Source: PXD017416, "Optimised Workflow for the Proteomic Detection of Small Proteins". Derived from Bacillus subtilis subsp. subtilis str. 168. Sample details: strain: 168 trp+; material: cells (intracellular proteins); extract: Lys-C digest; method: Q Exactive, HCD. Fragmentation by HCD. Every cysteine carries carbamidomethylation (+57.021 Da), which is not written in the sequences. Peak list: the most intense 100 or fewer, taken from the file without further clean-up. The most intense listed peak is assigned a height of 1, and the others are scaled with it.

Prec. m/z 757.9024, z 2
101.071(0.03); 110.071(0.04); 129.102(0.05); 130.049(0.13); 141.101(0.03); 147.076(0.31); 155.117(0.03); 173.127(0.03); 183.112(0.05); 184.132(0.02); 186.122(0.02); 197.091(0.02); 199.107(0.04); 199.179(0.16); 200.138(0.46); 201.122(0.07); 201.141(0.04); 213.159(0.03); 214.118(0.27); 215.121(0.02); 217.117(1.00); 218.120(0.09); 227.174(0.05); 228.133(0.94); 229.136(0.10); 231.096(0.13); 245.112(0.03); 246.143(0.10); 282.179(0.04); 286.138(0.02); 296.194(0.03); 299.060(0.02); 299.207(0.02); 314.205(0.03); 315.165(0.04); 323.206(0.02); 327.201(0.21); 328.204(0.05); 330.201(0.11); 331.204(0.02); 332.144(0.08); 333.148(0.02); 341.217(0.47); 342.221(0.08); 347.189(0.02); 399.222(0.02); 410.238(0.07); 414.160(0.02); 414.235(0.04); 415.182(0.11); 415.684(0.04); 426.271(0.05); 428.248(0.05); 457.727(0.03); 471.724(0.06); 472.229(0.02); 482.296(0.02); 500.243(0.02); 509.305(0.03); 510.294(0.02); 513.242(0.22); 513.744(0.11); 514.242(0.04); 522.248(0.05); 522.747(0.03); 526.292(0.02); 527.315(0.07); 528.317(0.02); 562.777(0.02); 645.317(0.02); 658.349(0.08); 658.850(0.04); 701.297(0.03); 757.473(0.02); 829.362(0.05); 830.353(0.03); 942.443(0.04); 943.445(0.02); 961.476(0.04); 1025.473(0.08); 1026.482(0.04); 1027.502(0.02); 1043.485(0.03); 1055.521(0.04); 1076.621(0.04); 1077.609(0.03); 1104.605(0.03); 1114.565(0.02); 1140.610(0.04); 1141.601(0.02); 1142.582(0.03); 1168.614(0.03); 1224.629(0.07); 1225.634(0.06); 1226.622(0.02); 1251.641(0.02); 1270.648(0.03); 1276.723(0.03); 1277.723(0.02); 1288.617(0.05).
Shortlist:
#1 LLPGRM[Oxidation]GGEQITVQ: tentative, 55%
Neutral mass: 1513.790 Da
Fragment annotation: 101.071 is Q immonium; 130.049 is y1-17; 147.076 is y1; 199.179 is a2; 227.174 is b2; 228.133 is y2-18; 229.136 is y2-18 iso1; 246.143 is y2; 347.189 is y3; 1055.521 is b10; 1104.605 is b11-64; 1140.610 is a11; 1168.614 is b11; 1224.629 is y12-64; 1225.634 is y12-64 iso1; 1251.641 is b12-18; 1288.617 is y12